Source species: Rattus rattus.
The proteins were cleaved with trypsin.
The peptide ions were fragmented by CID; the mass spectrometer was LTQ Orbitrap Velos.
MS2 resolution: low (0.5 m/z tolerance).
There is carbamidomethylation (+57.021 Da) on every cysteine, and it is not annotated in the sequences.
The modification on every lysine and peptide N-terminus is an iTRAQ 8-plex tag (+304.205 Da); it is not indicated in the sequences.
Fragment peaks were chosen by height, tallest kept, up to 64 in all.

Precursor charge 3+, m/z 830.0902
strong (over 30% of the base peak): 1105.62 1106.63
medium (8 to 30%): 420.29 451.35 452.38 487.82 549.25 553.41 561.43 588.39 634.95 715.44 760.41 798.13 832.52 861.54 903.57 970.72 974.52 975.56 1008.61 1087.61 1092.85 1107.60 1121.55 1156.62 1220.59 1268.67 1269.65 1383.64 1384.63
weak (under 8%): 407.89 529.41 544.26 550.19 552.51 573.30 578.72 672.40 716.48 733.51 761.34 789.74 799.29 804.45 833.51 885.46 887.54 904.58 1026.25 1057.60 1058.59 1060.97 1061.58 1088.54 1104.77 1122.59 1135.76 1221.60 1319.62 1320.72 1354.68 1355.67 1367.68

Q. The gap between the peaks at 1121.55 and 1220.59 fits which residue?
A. The residue mass of valine (V) is 99.07, which matches the gap of 99.04.

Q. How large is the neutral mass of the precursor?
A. 2487.249 Da, found by subtracting 1.00728 from the m/z and multiplying the difference by 3.

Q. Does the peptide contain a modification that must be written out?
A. Yes, as follows: oxidation on M8.

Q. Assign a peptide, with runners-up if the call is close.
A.
1. DEPSVAAM(+15.99)VYPFTGDHK (almost certain)

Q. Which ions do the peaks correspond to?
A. 451.35 y1 | 588.39 y2 | 760.41 y4 | 861.54 y5 | 1008.61 y6 | 1105.62 y7 | 1268.67 y8 | 634.95 y8(2+) | 1367.68 y9 | 970.72 y15(2+) | 420.29 b1 | 549.25 b2 | 733.51 b4 | 832.52 b5 | 903.57 b6 | 974.52 b7 | 487.82 b7(2+) | 1121.55 b8 | 561.43 b8(2+) | 1220.59 b9 | 1383.64 b10 | 1087.61 y7-H2O | 715.44 b4-H2O | 885.46 b6-H2O | 804.45 a5 | 550.19 b2 isotope | 716.48 b4-H2O isotope | 761.34 y4 isotope | 833.51 b5 isotope | 904.58 b6 isotope | 975.56 b7 isotope | 1106.63 y7 isotope | 1122.59 b8 isotope | 1221.60 b9 isotope | 1269.65 y8 isotope | 1384.63 b10 isotope

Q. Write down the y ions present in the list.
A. y1, y2, y4, y5, y6, y7, y8, y9 and y15.

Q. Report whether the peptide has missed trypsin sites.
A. No site was missed.

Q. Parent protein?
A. ATP-citrate synthase (Acly, P16638, Rattus norvegicus), residues 521 to 537.